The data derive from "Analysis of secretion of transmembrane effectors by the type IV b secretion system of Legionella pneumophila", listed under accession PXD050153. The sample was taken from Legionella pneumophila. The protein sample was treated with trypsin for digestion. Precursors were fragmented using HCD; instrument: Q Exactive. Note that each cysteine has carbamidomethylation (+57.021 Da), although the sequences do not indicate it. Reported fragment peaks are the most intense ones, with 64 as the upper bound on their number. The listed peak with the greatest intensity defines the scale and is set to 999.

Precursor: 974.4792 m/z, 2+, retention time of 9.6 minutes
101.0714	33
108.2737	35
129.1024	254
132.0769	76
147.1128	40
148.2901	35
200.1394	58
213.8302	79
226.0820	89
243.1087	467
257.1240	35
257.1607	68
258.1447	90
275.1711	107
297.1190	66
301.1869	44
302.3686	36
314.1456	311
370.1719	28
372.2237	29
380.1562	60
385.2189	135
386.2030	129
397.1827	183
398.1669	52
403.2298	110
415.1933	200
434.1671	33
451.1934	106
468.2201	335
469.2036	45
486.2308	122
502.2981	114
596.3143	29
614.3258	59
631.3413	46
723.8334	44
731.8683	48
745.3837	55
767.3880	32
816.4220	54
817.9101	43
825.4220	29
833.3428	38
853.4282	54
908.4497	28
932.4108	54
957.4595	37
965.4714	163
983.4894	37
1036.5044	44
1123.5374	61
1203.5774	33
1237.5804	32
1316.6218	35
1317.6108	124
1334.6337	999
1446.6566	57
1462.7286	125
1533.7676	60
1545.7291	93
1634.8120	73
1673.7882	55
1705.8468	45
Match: NQATAKPNSAGYNEVQQK
Estimated confidence: confident, 99%
Other possibilities: none in contention
Mods: none
Molecular formula: C81H130N26O30
Precursor error: -0.4 ppm
Cleavages seen: 16 of 17
From protein: IcmX (IcmY) (icmX, Q5ZS30)
Organism: Legionella pneumophila
Precursor neutral mass: 1946.944 Da
Termini: one end was not made by the enzyme
Stretches of unproven order: N1-Q2
What each peak is:
147.1128: y1 +K
275.1711: y2 +Q
403.2298: y3 +Q
502.2981: y4 +V
631.3413: y5 +E
745.3837: y6 +N
908.4497: y7 +Y
965.4714: y8 +G
1036.5044: y9 +A
1123.5374: y10 +S
1237.5804: y11 +N
1334.6337: y12 +P
1462.7286: y13 +K
731.8683: y13(2+)
1533.7676: y14 +A
767.3880: y14(2+)
1634.8120: y15 +T
817.9101: y15(2+)
1705.8468: y16 +A
853.4282: y16(2+)
243.1087: b2 +NQ
314.1456: b3 +A
415.1933: b4 +T
486.2308: b5 +A
614.3258: b6 +K
825.4220: b8 +PN
983.4894: b10 +SA
1203.5774: b12 +GY
1317.6108: b13 +N
1446.6566: b14 +E
723.8334: b14(2+)
1545.7291: b15 +V
1673.7882: b16 +Q
129.1024: y1-H2O
257.1607: y2-H2O
258.1447: y2-NH3
385.2189: y3-H2O
386.2030: y3-NH3
1316.6218: y12-H2O
226.0820: b2-NH3
297.1190: b3-NH3
397.1827: b4-H2O
398.1669: b4-NH3
468.2201: b5-H2O
469.2036: b5-NH3
596.3143: b6-H2O
200.1394: internal AK
257.1240: internal QQ
301.1869: internal TAK
370.1719: internal PNSA
372.2237: internal ATAK
101.0714: imm(Q)